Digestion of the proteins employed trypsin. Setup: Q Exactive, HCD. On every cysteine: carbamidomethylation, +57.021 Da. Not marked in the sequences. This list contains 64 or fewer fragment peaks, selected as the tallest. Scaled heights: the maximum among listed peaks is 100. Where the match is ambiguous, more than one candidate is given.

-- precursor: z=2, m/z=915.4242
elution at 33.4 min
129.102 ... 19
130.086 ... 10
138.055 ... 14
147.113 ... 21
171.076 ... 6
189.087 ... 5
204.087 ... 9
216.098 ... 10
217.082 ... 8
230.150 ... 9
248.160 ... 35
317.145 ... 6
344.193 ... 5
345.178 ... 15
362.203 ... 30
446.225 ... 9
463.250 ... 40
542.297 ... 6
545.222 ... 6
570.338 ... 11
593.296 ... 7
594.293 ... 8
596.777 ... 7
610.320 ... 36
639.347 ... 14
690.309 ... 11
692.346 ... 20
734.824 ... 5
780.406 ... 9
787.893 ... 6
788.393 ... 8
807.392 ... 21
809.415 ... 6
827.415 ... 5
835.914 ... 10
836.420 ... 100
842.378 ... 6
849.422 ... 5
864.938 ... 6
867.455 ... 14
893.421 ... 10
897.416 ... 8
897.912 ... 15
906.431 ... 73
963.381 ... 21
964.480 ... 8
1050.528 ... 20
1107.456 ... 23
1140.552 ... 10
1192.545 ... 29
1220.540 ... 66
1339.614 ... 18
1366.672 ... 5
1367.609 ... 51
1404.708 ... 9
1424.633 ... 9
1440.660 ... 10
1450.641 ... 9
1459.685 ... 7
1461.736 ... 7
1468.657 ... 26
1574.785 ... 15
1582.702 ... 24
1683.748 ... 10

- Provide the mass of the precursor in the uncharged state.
  1828.834 Da, where the mass equals 2 times (m/z − 1.00728).

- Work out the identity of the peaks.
  y(1) (147.113); y(2) (248.160); y(3) (362.203); y(4) (463.250); y(5) (610.320); y(8) (867.455); y(11) (1140.552); y(13)^2+ (692.346); y(15)^2+ (807.392); b(2) (217.082); b(6) (690.309); b(11) (1107.456); b(12) (1220.540); b(13) (1367.609); b(14) (1468.657); b(14)^2+ (734.824); b(15) (1582.702); b(16) (1683.748); b(16)^2+ (842.378); y(1)-H2O (129.102); y(1)-NH3 (130.086); y(2)-H2O (230.150); y(3)-H2O (344.193); y(3)-NH3 (345.178); y(4)-NH3 (446.225); y(5)-NH3 (593.296); y(13)-NH3 (1366.672); b(11)-H2O^2+ (545.222); b(14)-H2O (1450.641); a(2) (189.087); a(12) (1192.545); a(13) (1339.614); a(14) (1440.660); p-H2O^2+ (906.431); internal-TN (216.098); internal-TNT (317.145)

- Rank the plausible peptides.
  SETESRGSESGIFTNTK
Estimated probability: 90%

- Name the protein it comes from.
  Fibrinogen alpha chain (FGA, P02671), residues 542 to 558.

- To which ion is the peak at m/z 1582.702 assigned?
  It is b(15) at m/z 1582.702: the first 15 residues (SETESRGSESGIFTN), charge 1+.

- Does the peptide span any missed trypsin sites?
  missed=1; after R6.